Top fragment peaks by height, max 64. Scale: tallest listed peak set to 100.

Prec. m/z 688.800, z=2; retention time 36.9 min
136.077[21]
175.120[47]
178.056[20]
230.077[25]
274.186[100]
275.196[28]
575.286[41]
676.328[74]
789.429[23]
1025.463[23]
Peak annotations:
  175.12 y1
  274.19 y2
  575.29 y5
  676.33 y6
  230.08 b2
Suggested sequence: DNEDNLTGEDVR [90%]
Elemental formula: C53H85N17O26
Intensity explained: 71%
Bond coverage: 5 of 11
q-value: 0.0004
Source protein: DNA gyrase subunit B (gyrB, P0A4L9)
Location: 314-325
Neutral mass: 1375.585 Da
Order not fixed by the main ion series: D1-N2, E3-L6, G8-D10

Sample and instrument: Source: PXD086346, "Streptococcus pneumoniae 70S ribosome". Derived from Streptococcus pneumoniae TIGR4. Experimental condition: strain: TIGR4; material: purified 70S ribosome; extract: in-gel trypsin digest, three gel slices. Enzyme used for proteolysis: trypsin. Acquired on Q Exactive HF.